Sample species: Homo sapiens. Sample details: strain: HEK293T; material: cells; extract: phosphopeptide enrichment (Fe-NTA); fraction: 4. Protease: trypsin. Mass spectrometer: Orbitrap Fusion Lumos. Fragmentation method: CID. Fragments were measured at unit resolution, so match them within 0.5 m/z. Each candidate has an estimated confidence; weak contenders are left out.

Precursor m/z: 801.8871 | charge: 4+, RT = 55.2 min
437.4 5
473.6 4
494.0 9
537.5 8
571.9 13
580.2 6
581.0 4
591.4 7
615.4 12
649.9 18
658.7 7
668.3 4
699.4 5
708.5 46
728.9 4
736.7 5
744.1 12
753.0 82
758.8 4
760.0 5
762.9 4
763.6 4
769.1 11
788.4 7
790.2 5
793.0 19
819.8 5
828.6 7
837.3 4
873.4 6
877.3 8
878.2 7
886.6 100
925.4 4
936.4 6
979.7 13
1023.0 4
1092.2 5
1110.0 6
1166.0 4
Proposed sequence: [+229.1629]-ASEENLLSSSSVPSADRDSS[+79.9663]PTTNSK[+229.1629]
Posterior probability: 0.50
Competing matches: [+229.1629]-ASEENLLSSSSVPSADRDSSPTTNS[+79.9663]K[+229.1629] (prob. 0.15); [+229.1629]-ASEENLLSSSSVPSADRDS[+79.9663]SPTTNSK[+229.1629] (prob. 0.10); [+229.1629]-ASEENLLSSSSVPSADRDSSPT[+79.9663]TNSK[+229.1629] (prob. 0.05)
Explained peaks, assuming the first: b7²⁺ 494.0; b8²⁺ 537.5; y17-H3PO4³⁺ 649.9; b6 873.4; y14²⁺ 886.6; y16²⁺ 979.7; y17²⁺ 1023.0; y19²⁺ 1110.0